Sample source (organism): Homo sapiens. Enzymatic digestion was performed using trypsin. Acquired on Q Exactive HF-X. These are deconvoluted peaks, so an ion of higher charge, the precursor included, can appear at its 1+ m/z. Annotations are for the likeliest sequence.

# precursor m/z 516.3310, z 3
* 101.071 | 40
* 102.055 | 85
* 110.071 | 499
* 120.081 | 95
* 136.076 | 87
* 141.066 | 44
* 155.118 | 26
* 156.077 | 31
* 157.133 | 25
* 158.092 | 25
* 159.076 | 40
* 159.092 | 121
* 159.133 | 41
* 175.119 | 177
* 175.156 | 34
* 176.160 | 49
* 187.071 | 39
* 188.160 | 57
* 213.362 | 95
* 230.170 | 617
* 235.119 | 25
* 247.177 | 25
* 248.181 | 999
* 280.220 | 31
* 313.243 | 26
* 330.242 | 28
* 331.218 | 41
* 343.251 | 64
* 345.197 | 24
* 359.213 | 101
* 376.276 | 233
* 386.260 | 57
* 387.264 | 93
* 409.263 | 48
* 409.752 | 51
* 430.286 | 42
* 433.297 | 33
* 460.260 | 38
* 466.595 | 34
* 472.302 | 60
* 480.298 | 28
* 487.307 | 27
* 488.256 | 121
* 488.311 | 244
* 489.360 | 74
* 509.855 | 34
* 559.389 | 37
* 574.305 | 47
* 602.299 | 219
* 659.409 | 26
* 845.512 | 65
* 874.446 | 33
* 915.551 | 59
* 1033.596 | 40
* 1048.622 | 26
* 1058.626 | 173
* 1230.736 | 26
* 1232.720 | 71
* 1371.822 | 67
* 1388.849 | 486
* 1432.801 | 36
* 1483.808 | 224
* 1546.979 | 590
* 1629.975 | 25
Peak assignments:
- y1 +K[+229.1629], 376.276
- y2 +L, 489.360
- b4++, 472.302
- b5 +D, 1058.626
- prec, 1546.979
- Q immonium, 101.071
- tag ion, 230.170
Best candidate: [+229.1629]-K[+229.1629]QLDDLK[+229.1629]
Reliability: 85%
Calculated monoisotopic mass: 1545.9699 Da
Error: +0.8 ppm
Neutral mass: 1545.971 Da
Residues the ladder does not order: K1-D4